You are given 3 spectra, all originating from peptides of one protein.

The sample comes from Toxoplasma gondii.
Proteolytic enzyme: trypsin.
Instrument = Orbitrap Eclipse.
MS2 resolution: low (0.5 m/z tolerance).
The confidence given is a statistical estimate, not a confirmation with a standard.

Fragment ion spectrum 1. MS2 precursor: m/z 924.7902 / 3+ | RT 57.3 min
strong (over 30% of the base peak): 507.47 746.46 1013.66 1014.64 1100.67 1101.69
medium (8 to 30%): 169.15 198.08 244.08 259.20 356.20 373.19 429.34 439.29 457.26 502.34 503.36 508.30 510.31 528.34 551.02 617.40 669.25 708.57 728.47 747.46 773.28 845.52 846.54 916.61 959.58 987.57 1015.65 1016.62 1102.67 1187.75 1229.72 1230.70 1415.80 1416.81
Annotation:
1013.66 → y10
1100.67 → y11 or b12
1014.64 → y10 M+1
507.47 → y10++
746.46 → y7
502.34 → y5
845.52 → y8
916.61 → y9
617.40 → y6
1229.72 → y12
457.26 → b6
429.34 → a6
439.29 → b6-H2O
1230.70 → y12 M+1
846.54 → y8 M+1
747.46 → y7 M+1
1415.80 → b15
551.02 → b12++ or y11++
528.34 → b7
959.58 → a11
1416.81 → b15 M+1
198.08 → b3-H2O
1187.75 → b13
510.31 → b7-H2O
503.36 → y5 M+1
987.57 → b11
259.20 → a4
708.57 → b15++
Leading candidate: ASGAGLASEKDLSLDQESPAVEDGAQVK
How sure: secure

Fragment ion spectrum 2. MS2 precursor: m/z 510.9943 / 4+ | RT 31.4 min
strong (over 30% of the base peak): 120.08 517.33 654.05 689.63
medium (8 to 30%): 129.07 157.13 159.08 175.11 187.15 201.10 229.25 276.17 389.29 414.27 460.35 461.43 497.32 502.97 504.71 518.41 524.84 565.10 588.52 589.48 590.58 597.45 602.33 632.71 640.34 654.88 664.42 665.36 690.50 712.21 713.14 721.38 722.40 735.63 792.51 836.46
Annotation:
120.08 → imm F
517.33 → y5
654.05 → b11++
689.63 → b12++
712.21 → b6
389.29 → y3
664.42 → y6
589.48 → b10++ or b16+++
460.35 → y4
518.41 → y5 M+1
175.11 → y1
497.32 → y9++
276.17 → y2
157.13 → a2 or y1-H2O
524.84 → b9++
713.14 → b6 M+1
Leading candidate: LADM(ox)QHAHQEEAFGALTR
How sure: secure

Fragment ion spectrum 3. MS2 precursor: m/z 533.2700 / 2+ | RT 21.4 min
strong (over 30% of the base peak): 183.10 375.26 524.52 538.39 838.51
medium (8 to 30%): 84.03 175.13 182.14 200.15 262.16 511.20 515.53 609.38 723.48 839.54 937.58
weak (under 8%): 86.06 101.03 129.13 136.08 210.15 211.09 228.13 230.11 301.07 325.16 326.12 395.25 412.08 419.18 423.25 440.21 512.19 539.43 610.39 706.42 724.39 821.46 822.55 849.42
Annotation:
524.52 → prec-H2O++
838.51 → y7
538.39 → y4
375.26 → y3
200.15 → a2
723.48 → y6
839.54 → y7 M+1
609.38 → y5
262.16 → y2
175.13 → y1
511.20 → b5-NH3
937.58 → y8
724.39 → y6 M+1
440.21 → b4-NH3
610.39 → y5 M+1
211.09 → b2-NH3
821.46 → y7-NH3
101.03 → a1
539.43 → y4 M+1
86.06 → imm L/I
325.16 → b3-H2O
512.19 → b5-NH3 M+1
210.15 → b2-H2O
706.42 → y6-NH3
136.08 → imm Y
228.13 → b2
Leading candidate: QVDNAYLSR
How sure: secure

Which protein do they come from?
LETM1 family protein (TGME49_288400, S8EWP8).

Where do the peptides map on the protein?
QVDNAYLSR (403-411), LADMQHAHQEEAFGALTR (884-901), ASGAGLASEKDLSLDQESPAVEDGAQVK (1065-1092).

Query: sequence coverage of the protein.
That is 55 of 1096 residues, so 5%.